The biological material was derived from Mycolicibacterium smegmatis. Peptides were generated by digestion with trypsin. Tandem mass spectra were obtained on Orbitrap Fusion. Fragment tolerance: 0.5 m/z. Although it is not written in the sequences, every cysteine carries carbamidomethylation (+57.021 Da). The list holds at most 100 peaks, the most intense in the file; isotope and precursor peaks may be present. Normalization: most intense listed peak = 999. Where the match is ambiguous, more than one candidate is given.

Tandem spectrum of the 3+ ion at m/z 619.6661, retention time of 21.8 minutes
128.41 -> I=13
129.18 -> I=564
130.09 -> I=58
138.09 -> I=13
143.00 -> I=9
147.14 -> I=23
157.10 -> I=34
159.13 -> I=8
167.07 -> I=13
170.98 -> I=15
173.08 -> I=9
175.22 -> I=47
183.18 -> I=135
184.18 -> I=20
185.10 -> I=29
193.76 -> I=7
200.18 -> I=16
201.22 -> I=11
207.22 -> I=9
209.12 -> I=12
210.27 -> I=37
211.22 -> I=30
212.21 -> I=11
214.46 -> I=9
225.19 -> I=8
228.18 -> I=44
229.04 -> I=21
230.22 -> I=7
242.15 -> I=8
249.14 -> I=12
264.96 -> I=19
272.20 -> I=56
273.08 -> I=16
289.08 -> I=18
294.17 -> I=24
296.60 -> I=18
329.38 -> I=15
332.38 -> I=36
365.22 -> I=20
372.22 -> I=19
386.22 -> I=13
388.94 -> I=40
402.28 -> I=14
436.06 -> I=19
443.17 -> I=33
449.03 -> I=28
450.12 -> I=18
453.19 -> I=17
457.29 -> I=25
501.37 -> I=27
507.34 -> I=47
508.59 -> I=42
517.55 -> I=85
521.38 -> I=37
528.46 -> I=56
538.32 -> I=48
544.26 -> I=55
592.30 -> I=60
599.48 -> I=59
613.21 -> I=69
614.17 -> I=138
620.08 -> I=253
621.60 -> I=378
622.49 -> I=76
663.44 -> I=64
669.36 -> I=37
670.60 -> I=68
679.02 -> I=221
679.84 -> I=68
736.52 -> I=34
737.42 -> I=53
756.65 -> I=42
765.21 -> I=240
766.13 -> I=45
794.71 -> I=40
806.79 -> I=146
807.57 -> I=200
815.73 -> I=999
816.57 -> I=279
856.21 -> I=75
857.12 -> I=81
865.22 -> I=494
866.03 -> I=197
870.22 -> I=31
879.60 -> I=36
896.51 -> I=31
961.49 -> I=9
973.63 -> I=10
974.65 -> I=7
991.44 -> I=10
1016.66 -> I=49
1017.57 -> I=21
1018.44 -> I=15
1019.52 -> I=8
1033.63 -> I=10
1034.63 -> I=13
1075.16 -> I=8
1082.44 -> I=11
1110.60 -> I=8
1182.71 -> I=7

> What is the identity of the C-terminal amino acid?
Arginine, R.

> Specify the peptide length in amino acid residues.
Its length is 16 residues.

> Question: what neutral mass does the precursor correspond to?
The neutral mass is 1855.976 Da, from (m/z − 1.00728) × 3.

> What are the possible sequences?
{"KVTGDDAHHNLLQRPR": "very high, 99%"}

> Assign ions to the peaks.
ion	m/z
y14++	815.73
y15++	865.22
y13++	765.21
y11++	679.02
y14-H2O++ or y14-NH3++	806.79
y8++	517.55
y2	272.20
y1	175.22
b2	228.18
y7-NH3	879.60
y1-H2O	157.10
y12++	736.52
y7	896.51
b5	501.37

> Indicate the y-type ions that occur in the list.
y1, y2, y7, y8, y11, y12, y13, y14 and y15.

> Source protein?
Cytochrome bc1 complex cytochrome b subunit (MSMEG_4263, A0R052), residues 353 to 368.